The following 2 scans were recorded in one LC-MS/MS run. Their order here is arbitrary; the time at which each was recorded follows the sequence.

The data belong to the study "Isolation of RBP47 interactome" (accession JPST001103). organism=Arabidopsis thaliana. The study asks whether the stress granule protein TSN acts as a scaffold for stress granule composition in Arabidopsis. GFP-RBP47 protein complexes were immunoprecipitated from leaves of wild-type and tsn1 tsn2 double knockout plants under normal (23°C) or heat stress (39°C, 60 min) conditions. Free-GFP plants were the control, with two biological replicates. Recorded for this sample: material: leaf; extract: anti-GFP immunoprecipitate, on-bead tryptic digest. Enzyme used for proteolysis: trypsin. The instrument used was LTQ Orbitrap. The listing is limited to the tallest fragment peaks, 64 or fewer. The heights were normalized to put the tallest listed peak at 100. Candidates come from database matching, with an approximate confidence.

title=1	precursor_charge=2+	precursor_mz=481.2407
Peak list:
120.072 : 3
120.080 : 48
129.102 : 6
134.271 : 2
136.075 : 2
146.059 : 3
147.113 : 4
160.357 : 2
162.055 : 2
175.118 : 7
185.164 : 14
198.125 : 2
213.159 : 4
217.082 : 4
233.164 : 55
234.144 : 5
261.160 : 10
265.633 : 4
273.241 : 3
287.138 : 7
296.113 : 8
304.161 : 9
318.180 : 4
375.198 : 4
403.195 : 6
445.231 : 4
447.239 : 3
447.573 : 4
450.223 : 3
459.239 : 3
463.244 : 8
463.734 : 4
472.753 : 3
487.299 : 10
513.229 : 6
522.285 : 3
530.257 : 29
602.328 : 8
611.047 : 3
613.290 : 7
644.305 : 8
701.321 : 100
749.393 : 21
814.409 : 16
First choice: FLGNPEER
Assignment confidence: very high, 99%
Could also be: none close
Marked peaks:
m/z 120.080: immonium F
m/z 175.118: y1
m/z 233.164: a2
m/z 261.160: b2
m/z 265.633: y4²⁺
m/z 287.138: y2-NH3
m/z 304.161: y2
m/z 318.180: b3
m/z 513.229: y4-NH3
m/z 530.257: y4
m/z 644.305: y5
m/z 701.321: y6
m/z 814.409: y7
tR = 44.8 min

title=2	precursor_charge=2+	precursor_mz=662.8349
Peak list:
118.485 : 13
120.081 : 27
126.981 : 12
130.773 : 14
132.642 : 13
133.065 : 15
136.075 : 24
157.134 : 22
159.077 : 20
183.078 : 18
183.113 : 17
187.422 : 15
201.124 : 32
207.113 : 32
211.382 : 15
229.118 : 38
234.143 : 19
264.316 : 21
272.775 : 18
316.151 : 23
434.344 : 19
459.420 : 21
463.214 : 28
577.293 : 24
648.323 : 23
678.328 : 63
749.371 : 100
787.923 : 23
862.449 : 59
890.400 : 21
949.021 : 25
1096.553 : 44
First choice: LDSFLATIDDSK
Assignment confidence: very high, 99%
Could also be: none close
Marked peaks:
m/z 120.081: immonium F
m/z 201.124: a2
m/z 229.118: b2
m/z 234.143: y2
m/z 316.151: b3
m/z 463.214: b4
m/z 577.293: y5
m/z 678.328: y6
m/z 749.371: y7
m/z 862.449: y8
m/z 1096.553: y10
tR = 89.2 min